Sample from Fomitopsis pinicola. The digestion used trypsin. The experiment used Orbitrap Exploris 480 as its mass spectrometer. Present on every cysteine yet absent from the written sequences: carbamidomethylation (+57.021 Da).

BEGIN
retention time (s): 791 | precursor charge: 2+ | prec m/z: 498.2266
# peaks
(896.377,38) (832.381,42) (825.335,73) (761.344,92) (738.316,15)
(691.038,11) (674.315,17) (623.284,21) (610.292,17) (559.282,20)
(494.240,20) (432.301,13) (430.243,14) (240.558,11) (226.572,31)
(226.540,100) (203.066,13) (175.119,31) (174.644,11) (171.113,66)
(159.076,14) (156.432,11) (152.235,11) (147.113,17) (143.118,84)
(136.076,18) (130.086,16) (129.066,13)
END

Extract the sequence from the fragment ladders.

Precursor neutral mass is 994.439 Da (m/z 498.2266, charge state 2+).

y series, read from the C-terminus, beginning at water plus a proton (19.018):
y1 175.119: +156.101 = R
y(n) 494.240: +319.121 = a gap (residues unknown)
y(n) 623.284: +129.044 = E
y(n) 738.316: +115.032 = D
y(n) 825.335: +87.019 = S
y(n) 896.377: +71.042 = A
What remains between the final y ion and the whole peptide (MH+)? 99.07 = V

Partial sequence: VASDE<gap 319.121>R.

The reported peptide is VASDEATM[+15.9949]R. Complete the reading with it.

- ATM[+15.9949]: calculated 319.120, observed 319.121
Its calculated mass is 994.439 Da, and the precursor gives 994.439.

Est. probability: 0.99
Labelled peaks: a2 143.118, internal AS 159.076, b2 171.113, y1 175.119, internal SD 203.066, y4-CH4SO 430.243, y4 494.240, y5-CH4SO 559.282, y5 623.284, y6-CH4SO 674.315, y6 738.316, y7-CH4SO 761.344, y7 825.335, y8-CH4SO 832.381, y8 896.377